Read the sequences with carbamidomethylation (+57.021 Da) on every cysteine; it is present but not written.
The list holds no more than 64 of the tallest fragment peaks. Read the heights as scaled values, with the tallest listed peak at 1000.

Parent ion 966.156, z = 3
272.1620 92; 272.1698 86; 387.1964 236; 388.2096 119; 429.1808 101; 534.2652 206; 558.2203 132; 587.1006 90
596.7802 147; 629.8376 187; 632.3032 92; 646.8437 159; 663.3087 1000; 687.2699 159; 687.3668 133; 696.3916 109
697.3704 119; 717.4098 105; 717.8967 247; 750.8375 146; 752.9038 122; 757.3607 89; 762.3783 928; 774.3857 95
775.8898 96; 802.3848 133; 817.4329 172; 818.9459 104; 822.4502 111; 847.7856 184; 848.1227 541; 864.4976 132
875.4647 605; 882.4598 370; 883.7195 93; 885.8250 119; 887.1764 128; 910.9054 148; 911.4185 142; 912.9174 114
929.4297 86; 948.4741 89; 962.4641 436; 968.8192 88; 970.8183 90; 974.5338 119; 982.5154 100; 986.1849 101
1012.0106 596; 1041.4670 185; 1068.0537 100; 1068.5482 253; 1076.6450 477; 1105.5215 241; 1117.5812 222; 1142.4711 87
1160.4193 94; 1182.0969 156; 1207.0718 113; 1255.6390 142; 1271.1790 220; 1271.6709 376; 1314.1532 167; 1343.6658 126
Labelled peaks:
y2	272.1698
y3	387.1964
y4	534.2652
y10++	632.3032
y5	663.3087
b14++	752.9038
y6	762.3783
b15++	817.4329
y7	875.4647
y15-NH3++	910.9054
y8	974.5338
b19++	1068.0537
b20++	1117.5812
b21++	1182.0969
b22++	1255.6390
Proposed peptide: LLPARAPVQIPM(ox)NSEECVLVEFDPR
ID confidence: 90%
Backbone bonds with an ion: 9 of 24; Neutral mass: 2895.446 Da; Residues the ladder does not order: L1-S14, E16-C17, P24-R25

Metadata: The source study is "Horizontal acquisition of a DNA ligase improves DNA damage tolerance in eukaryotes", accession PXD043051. Organism: Adineta vaga. Conditions of this sample: material: whole animal soluble protein extract. The proteins had been digested by trypsin. Acquisition instrument: timsTOF Pro.